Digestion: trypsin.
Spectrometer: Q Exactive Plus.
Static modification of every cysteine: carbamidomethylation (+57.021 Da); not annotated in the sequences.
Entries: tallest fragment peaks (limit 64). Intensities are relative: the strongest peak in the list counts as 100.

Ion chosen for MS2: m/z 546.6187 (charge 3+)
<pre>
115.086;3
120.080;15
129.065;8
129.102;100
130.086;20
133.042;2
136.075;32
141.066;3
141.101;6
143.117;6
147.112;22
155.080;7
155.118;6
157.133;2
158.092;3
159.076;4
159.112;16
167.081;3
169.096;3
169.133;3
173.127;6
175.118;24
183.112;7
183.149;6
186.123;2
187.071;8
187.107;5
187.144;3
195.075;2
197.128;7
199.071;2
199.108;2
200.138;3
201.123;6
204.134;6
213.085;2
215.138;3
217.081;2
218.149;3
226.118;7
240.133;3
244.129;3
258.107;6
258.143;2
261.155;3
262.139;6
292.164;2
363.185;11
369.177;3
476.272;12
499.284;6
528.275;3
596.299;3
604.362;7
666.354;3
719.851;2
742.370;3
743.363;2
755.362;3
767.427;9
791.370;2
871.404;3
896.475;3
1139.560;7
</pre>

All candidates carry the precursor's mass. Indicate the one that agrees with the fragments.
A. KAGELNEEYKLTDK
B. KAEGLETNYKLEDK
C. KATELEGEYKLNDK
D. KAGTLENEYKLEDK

KAGELNEEYKLTDK, candidate A. The b and y ion matches total 14 for A, 7 for B, 5 for C and 5 for D.

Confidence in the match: almost certain, 99%
Fragment assignments: 120.08 b3-18(2+) | 129.10 y1-18 | 130.09 y1-17 | 136.08 imm Y | 147.11 y1 | 183.11 b2-17 | 200.14 b2 | 240.13 b3-17 | 244.13 y2-18 | 258.11 int. AGE | 262.14 y2 | 363.19 y3 | 369.18 b4-17 | 476.27 y4 | 499.28 b5 | 596.30 b6-17 | 604.36 y5 | 719.85 y12(2+) | 742.37 b7 | 755.36 y13(2+) | 767.43 y6 | 871.40 b8 | 896.48 y7 | 1139.56 y9